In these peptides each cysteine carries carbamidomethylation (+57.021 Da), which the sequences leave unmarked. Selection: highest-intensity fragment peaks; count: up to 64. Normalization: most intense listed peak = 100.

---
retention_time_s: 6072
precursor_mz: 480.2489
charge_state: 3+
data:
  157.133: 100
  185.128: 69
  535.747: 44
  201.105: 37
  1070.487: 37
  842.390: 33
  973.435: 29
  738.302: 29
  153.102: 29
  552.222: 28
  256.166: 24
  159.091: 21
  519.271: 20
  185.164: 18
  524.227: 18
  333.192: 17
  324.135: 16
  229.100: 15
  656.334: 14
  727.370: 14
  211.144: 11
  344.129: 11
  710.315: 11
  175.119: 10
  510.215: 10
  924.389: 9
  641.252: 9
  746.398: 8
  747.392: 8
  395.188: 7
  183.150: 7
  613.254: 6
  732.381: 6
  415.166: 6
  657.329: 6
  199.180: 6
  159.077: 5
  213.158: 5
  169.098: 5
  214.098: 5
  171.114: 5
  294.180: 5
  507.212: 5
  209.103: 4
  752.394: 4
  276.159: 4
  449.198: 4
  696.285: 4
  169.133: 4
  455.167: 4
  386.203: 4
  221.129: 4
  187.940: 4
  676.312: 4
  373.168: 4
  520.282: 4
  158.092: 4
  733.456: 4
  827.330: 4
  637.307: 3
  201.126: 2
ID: IAALPMDAHWWK - very strong, 99%
Mods: none
Formula: C69H99N17O15S
Monoisotopic mass: 1437.7227 Da
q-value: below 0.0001
Protein: Transcriptional regulator MraZ (mraZ, Q1LIL7)
Location: 68-79
Species: Cupriavidus metallidurans
Observed mass: 1437.725 Da
Residues the ladder does not order: I1-A2, W11-K12
What each peak is: a2 = 157.133; immonium W = 159.091; int(LP-CO) = 183.150; b2 = 185.128; int(PM-CO) = 201.105; int(AH) = 209.103; int(LP) = 211.144; int(PM) = 229.100; b3 = 256.166; y2 = 333.192; int(PMD) = 344.129; int(WW) = 373.168; int(PMDA) = 415.166; int(MDAH) = 455.167; y3 = 519.271; y8 2+ = 535.747; int(PMDAH) = 552.222; y4 = 656.334; y5 = 727.370; int(PMDAHW) = 738.302; y6 = 842.390; y7 = 973.435; y8 = 1070.487

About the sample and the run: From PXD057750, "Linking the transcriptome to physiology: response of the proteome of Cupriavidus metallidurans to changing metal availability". Organism of origin: Cupriavidus metallidurans CH34. Experimental condition: medium: Tris-buffered mineral salt medium with sodium gluconate. Proteins were cut into peptides with trypsin. Fragmentation was carried out by HCD, with Orbitrap Exploris 480 as the instrument.